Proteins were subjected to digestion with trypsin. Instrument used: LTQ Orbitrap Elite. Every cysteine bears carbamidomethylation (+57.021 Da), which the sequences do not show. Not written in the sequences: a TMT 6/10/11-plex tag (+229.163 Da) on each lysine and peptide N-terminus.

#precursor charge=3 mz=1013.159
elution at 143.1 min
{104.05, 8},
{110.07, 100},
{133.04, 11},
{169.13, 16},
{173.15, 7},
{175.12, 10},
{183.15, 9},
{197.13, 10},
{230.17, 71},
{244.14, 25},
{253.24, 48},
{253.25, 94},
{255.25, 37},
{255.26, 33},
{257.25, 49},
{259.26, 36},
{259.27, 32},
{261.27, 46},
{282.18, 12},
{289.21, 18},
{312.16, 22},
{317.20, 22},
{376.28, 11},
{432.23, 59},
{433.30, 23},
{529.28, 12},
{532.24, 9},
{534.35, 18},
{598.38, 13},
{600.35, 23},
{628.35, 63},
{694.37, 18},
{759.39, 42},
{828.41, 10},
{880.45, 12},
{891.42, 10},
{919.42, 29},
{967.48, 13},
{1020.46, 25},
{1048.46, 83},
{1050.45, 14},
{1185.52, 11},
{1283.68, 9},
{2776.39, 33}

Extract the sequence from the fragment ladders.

Precursor m/z 1013.159 at 3+ works out to 3036.455 Da neutral mass.

y series | from C-terminus | start H2O + H+ (19.018):
y1 376.28: +357.26 = K(+229.16)
y2 433.30: +57.02 = G
y3 534.35: +101.05 = T
y4 694.37: +160.02 = C(+57.02)
y5 880.45: +186.08 = W
y6 967.48: +87.03 = S
What remains between the final y ion and the whole peptide (MH+)? 2069.98 = an unassigned stretch

b series, read from the N-terminus, starting from a proton (1.007):
b1 317.20: +316.19 = S with the terminal +229.16
b2 432.23: +115.03 = D
b3 529.28: +97.05 = P
b4 628.35: +99.07 = V
b5 759.39: +131.04 = M
b6 919.42: +160.03 = C(+57.02)
b7 1048.46: +129.04 = E
b8 1185.52: +137.06 = H

Joining the ladders at b 1185.52 and y 967.48: 885.47 = an unassigned stretch

That gives SDPVMCEH{885.47}SWCTGK; these steps do not settle the rest.

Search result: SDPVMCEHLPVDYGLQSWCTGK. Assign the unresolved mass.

Gap 885.47 -> LPVDYGLQ (885.460)
Peptide mass: 3036.455 Da (calculated).

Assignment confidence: confident, 99%
Matched peaks:
- y1+, 376.28
- y2+, 433.30
- y3+, 534.35
- y4+, 694.37
- y5+, 880.45
- y6+, 967.48
- b1+, 317.20
- b2+, 432.23
- b3+, 529.28
- b4+, 628.35
- b5+, 759.39
- b6+, 919.42
- b7+, 1048.46
- b8+, 1185.52
- a1+, 289.21
- a4+, 600.35
- a6+, 891.42
- a7+, 1020.46
- int PV-CO, 169.13
- int PV, 197.13
- int DPV, 312.16
- int PVDYG, 532.24
- imm M, 104.05
- imm H, 110.07
- imm C(cam), 133.04
- whole tag, 230.17